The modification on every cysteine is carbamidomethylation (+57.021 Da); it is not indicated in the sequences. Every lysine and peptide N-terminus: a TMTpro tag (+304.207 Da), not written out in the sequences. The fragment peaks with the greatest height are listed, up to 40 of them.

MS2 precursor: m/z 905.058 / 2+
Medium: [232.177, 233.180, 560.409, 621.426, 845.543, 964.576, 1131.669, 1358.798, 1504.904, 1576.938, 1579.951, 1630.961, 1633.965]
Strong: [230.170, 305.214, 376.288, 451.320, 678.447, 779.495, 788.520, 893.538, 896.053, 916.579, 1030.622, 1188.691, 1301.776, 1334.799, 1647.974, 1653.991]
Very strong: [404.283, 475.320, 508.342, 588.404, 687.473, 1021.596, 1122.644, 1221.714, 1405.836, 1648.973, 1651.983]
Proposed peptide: VAIVTGANTGIGK
Confidence in the match: very high
Molecular formula: C68[13C]14H143N17[15N]4O23
Matched intensity: 79%
Backbone bonds with an ion: 12 of 12
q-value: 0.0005
Protein match: Retinol dehydrogenase 11 (Rdh11, Q9QYF1)
Organism: Mus musculus
Neutral mass: 1808.101 Da
Assignments: tag ion 305.214; a1 376.288; b1 404.283; y1 451.320; b2 475.320; y2 508.342; a3 560.409; b3 588.404; y3 621.426; y4 678.447; b4 687.473; y5 779.495; b5 788.520; b6 845.543; y6 893.538; prec-H2O++ 896.053; b7 916.579; y7 964.576; y8 1021.596; b8 1030.622; y9 1122.644; b9 1131.669; b10 1188.691; y10 1221.714; b11 1301.776; y11 1334.799; b12 1358.798; y12 1405.836

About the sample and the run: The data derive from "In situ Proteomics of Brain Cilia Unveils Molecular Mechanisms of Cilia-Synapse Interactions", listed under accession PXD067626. Taxonomy: Mus musculus. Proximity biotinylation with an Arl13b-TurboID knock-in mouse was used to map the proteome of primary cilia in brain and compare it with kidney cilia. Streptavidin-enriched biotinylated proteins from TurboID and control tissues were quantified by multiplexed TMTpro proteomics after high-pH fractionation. The sample: extract: streptavidin-enriched biotinylated proteins; fraction: fraction 10. Cleavage enzyme: trypsin. Precursors were fragmented using HCD.